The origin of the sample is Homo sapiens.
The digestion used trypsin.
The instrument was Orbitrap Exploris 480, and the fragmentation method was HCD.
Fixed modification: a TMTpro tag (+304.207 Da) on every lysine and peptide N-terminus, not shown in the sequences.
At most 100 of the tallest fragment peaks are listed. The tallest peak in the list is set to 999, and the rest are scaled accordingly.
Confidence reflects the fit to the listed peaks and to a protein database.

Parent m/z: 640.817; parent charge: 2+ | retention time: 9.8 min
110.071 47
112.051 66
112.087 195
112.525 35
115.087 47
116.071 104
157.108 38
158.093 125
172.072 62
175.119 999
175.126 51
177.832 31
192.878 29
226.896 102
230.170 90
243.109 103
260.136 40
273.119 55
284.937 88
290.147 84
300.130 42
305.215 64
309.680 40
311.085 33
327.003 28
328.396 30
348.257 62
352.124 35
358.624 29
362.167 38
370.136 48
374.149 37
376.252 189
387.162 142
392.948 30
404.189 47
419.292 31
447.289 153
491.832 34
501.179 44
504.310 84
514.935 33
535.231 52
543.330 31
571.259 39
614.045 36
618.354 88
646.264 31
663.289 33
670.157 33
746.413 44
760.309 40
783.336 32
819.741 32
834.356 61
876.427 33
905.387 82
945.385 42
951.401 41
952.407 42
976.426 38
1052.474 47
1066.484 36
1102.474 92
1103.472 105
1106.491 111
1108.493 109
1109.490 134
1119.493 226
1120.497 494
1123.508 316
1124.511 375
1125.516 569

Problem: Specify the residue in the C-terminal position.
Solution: Arginine (R)

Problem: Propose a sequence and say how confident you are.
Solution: AAGNQMNDR
Reliability: 0.99

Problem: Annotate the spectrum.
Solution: 175.119 y1 | 112.087 immonium R-NH3 | 376.252 b1 | 447.289 b2 | 387.162 y3-NH3 | 158.093 y1-NH3 | 243.109 internal AGN | 618.354 b4 | 290.147 y2 | 504.310 b3 | 905.387 y8 | 305.215 tag ion | 348.257 a1 | 834.356 y7 | 273.119 y2-NH3 | 535.231 y4 | 404.189 y3 | 746.413 b5 | 300.130 internal GNQ | 760.309 y6-NH3 | 157.108 y1-H2O | 374.149 internal NQM | 663.289 y5 | 419.292 a2 | 646.264 y5-NH3

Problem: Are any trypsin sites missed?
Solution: There are none.